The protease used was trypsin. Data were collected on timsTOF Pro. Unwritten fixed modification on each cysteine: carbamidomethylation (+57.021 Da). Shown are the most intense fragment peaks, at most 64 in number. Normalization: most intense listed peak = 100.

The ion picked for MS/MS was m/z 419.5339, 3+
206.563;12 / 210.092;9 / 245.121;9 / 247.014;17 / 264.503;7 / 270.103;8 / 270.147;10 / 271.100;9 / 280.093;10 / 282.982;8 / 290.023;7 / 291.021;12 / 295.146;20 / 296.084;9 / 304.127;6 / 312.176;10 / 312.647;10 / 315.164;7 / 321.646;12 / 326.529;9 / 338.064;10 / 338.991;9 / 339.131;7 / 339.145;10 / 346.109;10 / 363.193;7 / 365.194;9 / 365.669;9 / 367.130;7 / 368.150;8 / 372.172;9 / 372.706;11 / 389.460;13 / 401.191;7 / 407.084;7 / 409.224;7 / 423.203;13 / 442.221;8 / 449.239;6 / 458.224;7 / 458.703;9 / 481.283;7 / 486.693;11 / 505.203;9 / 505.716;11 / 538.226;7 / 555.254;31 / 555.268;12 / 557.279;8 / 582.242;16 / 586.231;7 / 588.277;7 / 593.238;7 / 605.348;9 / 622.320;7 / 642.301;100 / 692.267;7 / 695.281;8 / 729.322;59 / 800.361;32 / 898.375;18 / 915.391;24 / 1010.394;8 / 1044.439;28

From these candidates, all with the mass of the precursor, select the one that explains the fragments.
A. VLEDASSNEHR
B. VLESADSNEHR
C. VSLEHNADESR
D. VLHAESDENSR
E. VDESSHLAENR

Candidate A. Matches (b and y ions) = 8 for A, 6 for B, 0 for C, 1 for D and 1 for E.

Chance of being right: 0.99
Fragment matches: 295.146: y2-NH3; 312.176: y2; 312.647: y5-H2O^2; 321.646: y5^2; 423.203: y3-H2O; 555.268: y4; 642.301: y5; 729.322: y6; 800.361: y7; 898.375: y8-NH3; 915.391: y8; 1044.439: y9